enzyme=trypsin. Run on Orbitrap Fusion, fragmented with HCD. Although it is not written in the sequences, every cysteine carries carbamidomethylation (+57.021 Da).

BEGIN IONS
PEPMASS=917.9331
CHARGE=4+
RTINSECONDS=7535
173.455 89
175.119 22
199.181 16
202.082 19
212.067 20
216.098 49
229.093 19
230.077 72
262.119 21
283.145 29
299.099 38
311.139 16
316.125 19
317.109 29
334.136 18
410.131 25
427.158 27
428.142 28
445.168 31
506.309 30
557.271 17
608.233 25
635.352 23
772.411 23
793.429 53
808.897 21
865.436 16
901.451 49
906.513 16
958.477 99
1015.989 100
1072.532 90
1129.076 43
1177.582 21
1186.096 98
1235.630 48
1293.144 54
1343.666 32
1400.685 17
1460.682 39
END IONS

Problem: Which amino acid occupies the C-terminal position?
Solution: Arginine (R)

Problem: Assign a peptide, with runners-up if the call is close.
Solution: DNSQYFNNTDVNLIDWLRPYSPDEHEAFIR
Estimated probability: 0.99
Other candidates: none

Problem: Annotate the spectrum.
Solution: 175.119 -> y1, 506.309 -> y4, 635.352 -> y5, 772.411 -> y6, 901.451 -> y7, 557.271 -> y9²⁺, 1460.682 -> y12, 808.897 -> y13²⁺, 865.436 -> y14²⁺, 958.477 -> y15²⁺, 1015.989 -> y16²⁺, 1072.532 -> y17²⁺, 1129.076 -> y18²⁺, 1186.096 -> y19²⁺, 1235.630 -> y20²⁺, 1293.144 -> y21²⁺, 1343.666 -> y22²⁺, 1400.685 -> y23²⁺, 230.077 -> b2, 317.109 -> b3, 445.168 -> b4, 608.233 -> b5, 1177.582 -> y19-NH3²⁺, 212.067 -> b2-H2O, 299.099 -> b3-H2O, 427.158 -> b4-H2O, 428.142 -> b4-NH3, 202.082 -> a2, 216.098 -> internal SQ, 229.093 -> internal NN, 262.119 -> internal FN, 283.145 -> internal YF-CO, 311.139 -> internal YF

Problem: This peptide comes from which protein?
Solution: ABC transporter, ATP-binding protein (HMPREF0397_0640, D5RBQ5), residues 391 to 420.

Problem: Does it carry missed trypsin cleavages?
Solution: No.

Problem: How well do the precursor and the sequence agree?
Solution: The theoretical m/z is 917.9315, which gives an error of +1.8 ppm.